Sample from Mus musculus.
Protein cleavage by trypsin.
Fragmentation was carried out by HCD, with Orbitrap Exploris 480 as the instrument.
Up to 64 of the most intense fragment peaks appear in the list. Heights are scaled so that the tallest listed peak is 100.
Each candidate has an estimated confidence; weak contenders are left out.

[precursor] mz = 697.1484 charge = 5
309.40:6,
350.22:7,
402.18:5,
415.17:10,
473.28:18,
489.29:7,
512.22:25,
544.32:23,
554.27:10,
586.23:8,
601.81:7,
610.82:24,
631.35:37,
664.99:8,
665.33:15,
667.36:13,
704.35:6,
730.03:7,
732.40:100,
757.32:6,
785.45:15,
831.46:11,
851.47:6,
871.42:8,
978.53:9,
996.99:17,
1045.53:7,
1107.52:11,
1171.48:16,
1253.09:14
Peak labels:
350.22 → b3
473.28 → y4
512.22 → internal PPAMD
544.32 → y5
554.27 → b11++
601.81 → b12-H2O++
610.82 → b12++
631.35 → y6
664.99 → b18+++
667.36 → b13++
732.40 → y7
831.46 → y8
978.53 → y9
996.99 → b18++
First choice: VHLAEKGDGAELIWDKDDPPAMDFVTSAANLR (0.90)
Formula: C153H237N41O50S
Calculated monoisotopic mass: 3480.6984 Da
Matched intensity: 68%
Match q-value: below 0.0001
Taxon: Mus musculus
Precursor neutral mass: 3480.706 Da